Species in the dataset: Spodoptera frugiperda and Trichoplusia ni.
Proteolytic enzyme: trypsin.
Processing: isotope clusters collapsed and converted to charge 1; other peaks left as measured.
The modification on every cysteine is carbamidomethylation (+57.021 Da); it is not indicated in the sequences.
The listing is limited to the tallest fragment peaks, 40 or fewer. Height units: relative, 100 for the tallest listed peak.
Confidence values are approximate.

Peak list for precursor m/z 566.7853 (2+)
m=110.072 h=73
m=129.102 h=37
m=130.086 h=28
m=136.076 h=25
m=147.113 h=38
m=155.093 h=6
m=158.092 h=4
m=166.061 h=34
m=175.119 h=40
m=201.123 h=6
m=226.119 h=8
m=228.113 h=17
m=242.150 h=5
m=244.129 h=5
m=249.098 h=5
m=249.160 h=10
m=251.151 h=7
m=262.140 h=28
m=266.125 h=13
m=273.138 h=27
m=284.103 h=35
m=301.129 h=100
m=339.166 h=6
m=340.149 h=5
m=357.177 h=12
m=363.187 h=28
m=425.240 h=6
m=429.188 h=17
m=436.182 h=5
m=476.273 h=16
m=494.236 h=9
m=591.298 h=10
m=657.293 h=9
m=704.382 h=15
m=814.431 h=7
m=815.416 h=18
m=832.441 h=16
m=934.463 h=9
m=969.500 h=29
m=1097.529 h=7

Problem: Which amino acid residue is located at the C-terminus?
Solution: The residue is lysine (K).

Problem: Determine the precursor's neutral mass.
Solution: The value is 1131.556 Da, the product of (m/z − 1.00728) and 2.

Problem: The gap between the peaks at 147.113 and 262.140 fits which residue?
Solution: A gap of 115.027 fits aspartate (D), residue mass 115.027.

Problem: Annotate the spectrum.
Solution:
- 147.113: y1+ +K
- 262.140: y2+ +D
- 363.187: y3+ +T
- 476.273: y4+ +I
- 591.298: y5+ +D
- 704.382: y6+ +L
- 832.441: y7+ +Q
- 969.500: y8+ +H
- 301.129: b2+ +YH
- 429.188: b3+ +Q
- 657.293: b5+ +LD
- 129.102: y1-H2O+
- 130.086: y1-NH3+
- 244.129: y2-H2O+
- 814.431: y7-H2O+
- 815.416: y7-NH3+
- 273.138: a2+
- 242.150: QL internal
- 266.125: HQ internal
- 357.177: QLD internal
- 494.236: HQLD internal
- 110.072: immonium H
- 136.076: immonium Y

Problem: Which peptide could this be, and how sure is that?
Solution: YHQLDITDK
Estimated probability: 99%

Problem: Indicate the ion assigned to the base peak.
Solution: m/z 301.129 corresponds to b2+, i.e. the first 2 residues (YH), charge 1+.

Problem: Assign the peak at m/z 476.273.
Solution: The peak at m/z 476.273 belongs to y4+, i.e. the last 4 residues (ITDK), charge 1+.

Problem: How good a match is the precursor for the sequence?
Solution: Since the calculated m/z is 566.7853, the error works out to 0.0 ppm.